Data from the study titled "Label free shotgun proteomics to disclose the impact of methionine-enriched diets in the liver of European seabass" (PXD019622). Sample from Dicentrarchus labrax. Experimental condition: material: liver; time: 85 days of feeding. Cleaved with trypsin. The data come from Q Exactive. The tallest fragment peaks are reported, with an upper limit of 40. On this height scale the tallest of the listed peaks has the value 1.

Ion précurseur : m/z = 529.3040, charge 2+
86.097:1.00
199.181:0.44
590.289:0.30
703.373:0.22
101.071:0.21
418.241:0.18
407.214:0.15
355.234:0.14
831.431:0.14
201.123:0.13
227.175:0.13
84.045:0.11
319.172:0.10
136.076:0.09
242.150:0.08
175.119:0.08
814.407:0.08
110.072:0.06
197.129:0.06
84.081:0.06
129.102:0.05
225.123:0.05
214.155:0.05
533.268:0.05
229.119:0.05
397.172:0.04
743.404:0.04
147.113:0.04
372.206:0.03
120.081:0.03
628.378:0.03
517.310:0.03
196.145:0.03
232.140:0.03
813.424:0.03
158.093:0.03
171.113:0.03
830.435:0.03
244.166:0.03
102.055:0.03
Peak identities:
* 175.12 = y1+
* 232.14 = y2+
* 319.17 = y3+
* 418.24 = y4+
* 533.27 = y5+
* 590.29 = y6+
* 703.37 = y7+
* 831.43 = y8+
* 227.18 = b2+
* 355.23 = b3+
* 158.09 = y1-NH3+
* 813.42 = y8-H2O+
* 814.41 = y8-NH3+
* 407.21 = y8-H2O++
* 199.18 = a2+
* 171.11 = internal LG
* 214.16 = internal IQ-CO
* 242.15 = internal IQ
* 84.05 = imm Q-NH3
* 86.10 = imm L/I
* 101.07 = imm Q
Proposed peptides:
* IIQLGDVSGR 0.99
Modified residues: none | Formula: C45H80N14O15 | Precursor mass error: +0.7 ppm | Bond coverage: 8 of 9 | Order taken from the database: none